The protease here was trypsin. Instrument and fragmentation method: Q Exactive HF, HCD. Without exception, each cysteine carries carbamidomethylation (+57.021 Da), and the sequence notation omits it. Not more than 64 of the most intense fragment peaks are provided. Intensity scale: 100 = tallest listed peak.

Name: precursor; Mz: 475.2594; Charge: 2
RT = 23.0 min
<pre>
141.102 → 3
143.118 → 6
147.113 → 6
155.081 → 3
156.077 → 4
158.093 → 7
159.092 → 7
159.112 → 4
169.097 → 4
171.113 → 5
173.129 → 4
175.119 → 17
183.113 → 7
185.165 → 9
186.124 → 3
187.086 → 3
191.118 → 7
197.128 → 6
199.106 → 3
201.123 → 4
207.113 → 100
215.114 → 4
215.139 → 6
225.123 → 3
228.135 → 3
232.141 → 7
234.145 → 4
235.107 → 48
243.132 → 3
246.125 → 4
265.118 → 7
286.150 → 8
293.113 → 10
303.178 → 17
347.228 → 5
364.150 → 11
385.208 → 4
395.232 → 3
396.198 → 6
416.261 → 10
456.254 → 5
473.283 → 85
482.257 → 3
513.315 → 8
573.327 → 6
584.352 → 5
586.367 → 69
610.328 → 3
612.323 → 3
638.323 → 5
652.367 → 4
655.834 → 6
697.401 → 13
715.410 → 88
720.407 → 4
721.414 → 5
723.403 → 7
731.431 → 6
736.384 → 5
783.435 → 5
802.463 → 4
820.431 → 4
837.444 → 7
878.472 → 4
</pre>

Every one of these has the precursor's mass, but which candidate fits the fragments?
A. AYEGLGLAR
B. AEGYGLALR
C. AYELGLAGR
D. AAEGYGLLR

It is C, AYELGLAGR. Matching b and y ions: 7 for A, 2 for B, 10 for C and 2 for D.

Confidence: 99%
Assigned peaks:
207.11 → a2
715.41 → y7
473.28 → y5
586.37 → y6
235.11 → b2
175.12 → y1
303.18 → y3
697.40 → y7-H2O
364.15 → b3
293.11 → internal-YE
416.26 → y4
286.15 → y3-NH3
232.14 → y2
158.09 → y1-NH3
265.12 → internal-YE-CO
143.12 → internal-LG-CO
215.14 → internal-EL-CO
171.11 → internal-LG
456.25 → y5-NH3
215.11 → y2-NH3
878.47 → y8
243.13 → internal-EL
225.12 → internal-EL-H2O